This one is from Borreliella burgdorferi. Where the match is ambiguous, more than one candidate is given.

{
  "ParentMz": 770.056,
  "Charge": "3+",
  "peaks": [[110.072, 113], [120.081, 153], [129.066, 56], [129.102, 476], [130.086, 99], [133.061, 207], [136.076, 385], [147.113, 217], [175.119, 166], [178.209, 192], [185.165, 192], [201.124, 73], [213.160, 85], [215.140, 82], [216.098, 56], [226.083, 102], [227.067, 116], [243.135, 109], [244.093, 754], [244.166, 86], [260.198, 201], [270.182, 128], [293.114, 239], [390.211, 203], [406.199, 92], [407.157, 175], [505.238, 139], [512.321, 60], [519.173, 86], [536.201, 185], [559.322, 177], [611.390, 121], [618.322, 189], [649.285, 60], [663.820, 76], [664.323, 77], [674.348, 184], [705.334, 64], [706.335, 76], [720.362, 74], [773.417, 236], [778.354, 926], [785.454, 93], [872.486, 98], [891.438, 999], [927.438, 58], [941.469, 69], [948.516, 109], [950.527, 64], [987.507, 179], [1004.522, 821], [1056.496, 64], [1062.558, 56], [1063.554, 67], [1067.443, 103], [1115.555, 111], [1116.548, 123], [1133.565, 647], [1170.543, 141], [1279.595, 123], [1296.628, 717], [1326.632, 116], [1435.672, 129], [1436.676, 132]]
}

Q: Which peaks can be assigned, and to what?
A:
* 175.119 = y1+ +R
* 390.211 = y3+ +NT
* 505.238 = y4+ +D
* 618.322 = y5+ +L
* 778.354 = y6+ +C(+57.02)
* 891.438 = y7+ +L
* 1004.522 = y8+ +L
* 1133.565 = y9+ +E
* 1296.628 = y10+ +Y
* 1115.555 = y9-H2O+
* 1116.548 = y9-NH3+
* 1279.595 = y10-NH3+
* 215.140 = int EL-CO
* 216.098 = int NT
* 243.135 = int EL
* 244.093 = int DQ
* 293.114 = int YE
* 406.199 = int YEL
* 407.157 = int DQY
* 536.201 = int DQYE
* 136.076 = immonium Y

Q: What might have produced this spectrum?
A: LANKADRDQYELLC(+57.02)LDNTR (90%)

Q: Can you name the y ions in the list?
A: y1, y3, y4, y5, y6, y7, y8, y9 and y10.

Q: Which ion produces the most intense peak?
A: What appears at m/z 891.438 is y7+, namely the last 7 residues (LCLDNTR), charge 1+.